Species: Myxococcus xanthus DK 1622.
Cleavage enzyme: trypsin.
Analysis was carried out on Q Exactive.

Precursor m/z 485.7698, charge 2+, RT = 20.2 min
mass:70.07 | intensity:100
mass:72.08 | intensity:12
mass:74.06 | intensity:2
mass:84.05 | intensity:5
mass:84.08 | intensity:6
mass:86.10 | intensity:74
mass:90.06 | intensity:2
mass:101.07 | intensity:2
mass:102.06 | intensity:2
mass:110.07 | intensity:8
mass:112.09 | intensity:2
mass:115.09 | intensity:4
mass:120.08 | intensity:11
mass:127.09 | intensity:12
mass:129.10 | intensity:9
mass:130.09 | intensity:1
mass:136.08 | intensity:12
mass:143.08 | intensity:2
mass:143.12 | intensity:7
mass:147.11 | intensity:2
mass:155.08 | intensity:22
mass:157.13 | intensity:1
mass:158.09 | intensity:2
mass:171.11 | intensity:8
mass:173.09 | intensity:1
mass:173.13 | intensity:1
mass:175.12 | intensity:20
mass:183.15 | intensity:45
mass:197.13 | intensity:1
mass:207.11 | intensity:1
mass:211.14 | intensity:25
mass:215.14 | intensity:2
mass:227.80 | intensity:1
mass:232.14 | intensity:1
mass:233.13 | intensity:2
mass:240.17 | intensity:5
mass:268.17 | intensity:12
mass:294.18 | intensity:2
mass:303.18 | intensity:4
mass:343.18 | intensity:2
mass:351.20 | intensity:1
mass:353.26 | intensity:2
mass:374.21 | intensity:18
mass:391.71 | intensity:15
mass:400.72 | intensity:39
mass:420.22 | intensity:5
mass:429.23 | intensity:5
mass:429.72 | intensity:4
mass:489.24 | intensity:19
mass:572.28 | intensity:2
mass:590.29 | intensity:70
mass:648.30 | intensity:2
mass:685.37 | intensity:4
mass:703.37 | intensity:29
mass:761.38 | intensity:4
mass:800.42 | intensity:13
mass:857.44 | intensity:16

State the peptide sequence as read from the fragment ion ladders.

The precursor's neutral mass is 969.525 Da, given m/z 485.7698 and charge 2+.

y series, reading in from the C-terminus, initial value water plus a proton (19.018):
y1 175.12: +156.10 = R
y2 303.18: +128.06 = Q
y3 374.21: +71.03 = A
y4 489.24: +115.03 = D
y5 590.29: +101.05 = T
y6 703.37: +113.08 = L/I
y7 800.42: +97.05 = P
y8 857.44: +57.02 = G
Spacing between the final y ion and MH+: 113.09 = L/I

b ladder, read from the N-terminal end, beginning with a proton (1.007):
b2 171.11: +170.10 = possibly A + V, or G + L/I
b3 268.17: +97.06 = P

The peptide LGPLTDAQR is the match, with a theoretical mass of 969.524 Da. These steps cannot tell L from I.

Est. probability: 99%
Peak labels: 175.12: y1; 303.18: y2; 374.21: y3; 489.24: y4; 590.29: y5; 703.37: y6; 800.42: y7; 400.72: y7^2; 857.44: y8; 429.23: y8^2; 171.11: b2; 268.17: b3; 158.09: y1-NH3; 572.28: y5-H2O; 685.37: y6-H2O; 343.18: y6-H2O^2; 391.71: y7-H2O^2; 420.22: y8-H2O^2; 143.12: a2; 240.17: a3; 127.09: GP-CO internal; 155.08: GP internal; 183.15: PL-CO internal; 197.13: LT-H2O internal; 211.14: PL internal; 215.14: LT internal; 70.07: imm. P; 74.06: imm. T; 84.05: imm. Q-NH3; 86.10: imm. L/I; 101.07: imm. Q; 112.09: imm. R-NH3